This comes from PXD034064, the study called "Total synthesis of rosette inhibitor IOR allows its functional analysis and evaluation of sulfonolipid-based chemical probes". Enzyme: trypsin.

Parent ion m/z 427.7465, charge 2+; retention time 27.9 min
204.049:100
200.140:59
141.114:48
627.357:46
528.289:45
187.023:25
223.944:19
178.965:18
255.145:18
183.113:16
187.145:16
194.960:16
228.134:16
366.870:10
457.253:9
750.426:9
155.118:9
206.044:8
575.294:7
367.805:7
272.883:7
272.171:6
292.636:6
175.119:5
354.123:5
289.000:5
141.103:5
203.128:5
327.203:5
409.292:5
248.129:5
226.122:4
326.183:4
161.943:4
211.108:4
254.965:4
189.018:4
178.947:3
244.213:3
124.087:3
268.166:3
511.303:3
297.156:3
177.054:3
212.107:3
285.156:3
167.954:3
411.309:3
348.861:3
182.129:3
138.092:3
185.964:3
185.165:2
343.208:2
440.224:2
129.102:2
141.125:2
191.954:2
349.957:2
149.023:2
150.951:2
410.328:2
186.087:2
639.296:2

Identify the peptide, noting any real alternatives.
- NLVANAPR 99%

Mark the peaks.
175.12 = y1, 200.14 = a2, 211.11 = b2-17, 228.13 = b2, 255.15 = y2-17, 272.17 = y2, 285.16 = internal VAN, 326.18 = y3-17, 327.20 = b3, 343.21 = y3, 440.22 = y4-17, 457.25 = y4, 528.29 = y5, 627.36 = y6

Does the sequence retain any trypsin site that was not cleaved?
None.